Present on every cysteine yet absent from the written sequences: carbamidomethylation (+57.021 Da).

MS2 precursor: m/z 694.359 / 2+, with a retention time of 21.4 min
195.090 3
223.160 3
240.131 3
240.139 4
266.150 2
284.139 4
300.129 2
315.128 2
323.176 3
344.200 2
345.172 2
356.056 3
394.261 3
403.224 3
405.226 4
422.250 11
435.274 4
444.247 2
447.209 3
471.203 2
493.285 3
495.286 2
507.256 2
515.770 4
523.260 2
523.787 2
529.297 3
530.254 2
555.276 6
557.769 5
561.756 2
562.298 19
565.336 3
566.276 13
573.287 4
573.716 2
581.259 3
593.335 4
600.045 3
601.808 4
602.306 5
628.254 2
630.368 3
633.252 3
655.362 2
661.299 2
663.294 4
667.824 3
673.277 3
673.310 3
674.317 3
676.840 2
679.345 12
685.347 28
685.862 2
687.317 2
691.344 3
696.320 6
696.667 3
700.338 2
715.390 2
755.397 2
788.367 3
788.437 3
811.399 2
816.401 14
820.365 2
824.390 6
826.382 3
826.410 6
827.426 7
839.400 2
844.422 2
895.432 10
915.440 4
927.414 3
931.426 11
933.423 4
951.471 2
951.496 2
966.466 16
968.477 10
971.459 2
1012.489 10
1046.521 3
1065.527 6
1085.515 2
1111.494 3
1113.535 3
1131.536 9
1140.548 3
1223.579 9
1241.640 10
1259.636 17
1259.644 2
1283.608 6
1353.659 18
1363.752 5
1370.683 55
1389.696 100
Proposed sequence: KGHVAAFDWQTK (confidence 0.99)
Chemical formula: C64H94N18O17; Backbone bonds with an ion: 9 of 11; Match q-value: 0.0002; Precursor neutral mass: 1386.703 Da; Stretches of unproven order: F7-D8, T11-K12
Fragment annotation:
562.30  y4
824.39  y6
895.43  y7
966.47  y8
1065.53  y9
601.81  y10 2+
1259.64  y11
323.18  b3
422.25  b4
493.29  b5
826.41  b8
1012.49  b9
1140.55  b10
405.23  b4-NH3
1223.58  b11-H2O
685.35  prec-H2O 2+
602.31  y10 2+ isotope

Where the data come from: Sample origin: Adineta vaga. Digest: trypsin. Measured on timsTOF Pro.